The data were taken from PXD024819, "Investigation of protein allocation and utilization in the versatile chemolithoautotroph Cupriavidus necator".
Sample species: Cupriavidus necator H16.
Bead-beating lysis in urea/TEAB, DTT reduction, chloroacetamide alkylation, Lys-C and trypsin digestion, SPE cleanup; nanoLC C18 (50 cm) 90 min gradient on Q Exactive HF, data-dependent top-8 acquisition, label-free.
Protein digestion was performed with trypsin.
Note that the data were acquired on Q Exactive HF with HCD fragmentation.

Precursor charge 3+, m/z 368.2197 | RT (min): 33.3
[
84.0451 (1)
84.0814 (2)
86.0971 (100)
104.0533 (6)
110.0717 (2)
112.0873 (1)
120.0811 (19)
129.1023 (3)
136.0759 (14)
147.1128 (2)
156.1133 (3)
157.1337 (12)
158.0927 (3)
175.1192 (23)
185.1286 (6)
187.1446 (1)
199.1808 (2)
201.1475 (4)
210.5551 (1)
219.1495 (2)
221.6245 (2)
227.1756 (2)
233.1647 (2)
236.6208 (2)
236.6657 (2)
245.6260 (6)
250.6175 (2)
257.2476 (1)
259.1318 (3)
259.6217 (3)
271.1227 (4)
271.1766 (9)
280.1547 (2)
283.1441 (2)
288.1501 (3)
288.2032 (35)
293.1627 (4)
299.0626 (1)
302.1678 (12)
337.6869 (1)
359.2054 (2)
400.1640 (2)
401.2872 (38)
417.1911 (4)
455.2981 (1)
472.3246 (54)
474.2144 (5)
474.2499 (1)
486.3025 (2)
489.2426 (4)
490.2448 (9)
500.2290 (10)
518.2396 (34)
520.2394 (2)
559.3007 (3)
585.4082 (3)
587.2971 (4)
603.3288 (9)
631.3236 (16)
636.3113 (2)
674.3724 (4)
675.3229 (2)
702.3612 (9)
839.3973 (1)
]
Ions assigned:
mz,ion
175.1192,y1 +R
288.2032,y2 +L
401.2872,y3 +I
201.1475,y3^2+
472.3246,y4 +A
236.6657,y4^2+
585.4082,y5 +L
486.3025,y8^2+ +RET
288.1501,b2 +MR
417.1911,b3 +E
518.2396,b4 +T
259.6217,b4^2+
631.3236,b5 +L
702.3612,b6 +A
158.0927,y1-17
271.1766,y2-17
455.2981,y4-17
271.1227,b2-17
400.1640,b3-17
500.2290,b4-18
250.6175,b4-18^2+
490.2448,a4
603.3288,a5
157.1337,LA-28 internal
185.1286,LA internal
199.1808,IL-28 internal
227.1756,IL internal
84.0451,immonium E-18
86.0971,immonium L/I
104.0533,immonium M
112.0873,immonium R-17
Top candidate: MRETLAILR, secure
Mods: none | Calculated monoisotopic mass: 1101.6328 Da | Precursor mass error: +4.0 ppm | Share of listed intensity explained: 78% | Backbone bonds with an ion: 8 of 8 | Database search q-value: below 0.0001 | From protein: Malic enzyme (NAD-binding) (maeA, Q0K6Z3) | Taxon: Cupriavidus necator | Neutral mass: 1101.637 Da